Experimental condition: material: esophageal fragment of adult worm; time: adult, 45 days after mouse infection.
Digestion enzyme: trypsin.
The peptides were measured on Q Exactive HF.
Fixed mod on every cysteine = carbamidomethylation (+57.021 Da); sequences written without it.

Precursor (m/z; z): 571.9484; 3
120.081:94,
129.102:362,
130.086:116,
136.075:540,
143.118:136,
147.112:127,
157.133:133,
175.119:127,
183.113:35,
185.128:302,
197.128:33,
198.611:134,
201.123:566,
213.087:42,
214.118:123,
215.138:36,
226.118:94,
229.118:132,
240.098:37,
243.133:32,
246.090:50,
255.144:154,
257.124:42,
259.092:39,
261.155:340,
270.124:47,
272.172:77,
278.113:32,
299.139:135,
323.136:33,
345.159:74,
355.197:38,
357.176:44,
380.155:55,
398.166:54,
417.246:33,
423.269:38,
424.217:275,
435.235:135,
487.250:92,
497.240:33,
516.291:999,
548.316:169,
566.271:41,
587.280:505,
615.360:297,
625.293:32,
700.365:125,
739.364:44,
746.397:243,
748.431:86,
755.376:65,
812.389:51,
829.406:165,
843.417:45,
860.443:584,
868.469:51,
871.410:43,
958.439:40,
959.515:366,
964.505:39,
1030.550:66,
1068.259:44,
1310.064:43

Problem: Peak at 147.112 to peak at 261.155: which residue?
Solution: Gap 114.043: asparagine (N), residue mass 114.043.

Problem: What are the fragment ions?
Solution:
147.112 → y1
261.155 → y2
424.217 → y3
587.280 → y4
700.365 → y5
829.406 → y6
229.118 → b2
357.176 → b3
129.102 → y1-H2O
130.086 → y1-NH3
625.293 → b6-H2O
739.364 → b7-NH3
201.123 → a2
566.271 → precursor-NH3^3+
136.075 → Y immonium

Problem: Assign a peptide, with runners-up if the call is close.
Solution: DLQQTGLEEIYYNK - 99%

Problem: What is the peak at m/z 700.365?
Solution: You are looking at y5 at m/z 700.365, which corresponds to the last 5 residues (IYYNK), charge 1+.

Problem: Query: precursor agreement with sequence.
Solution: Calculated m/z: 571.9492; error: -1.4 ppm.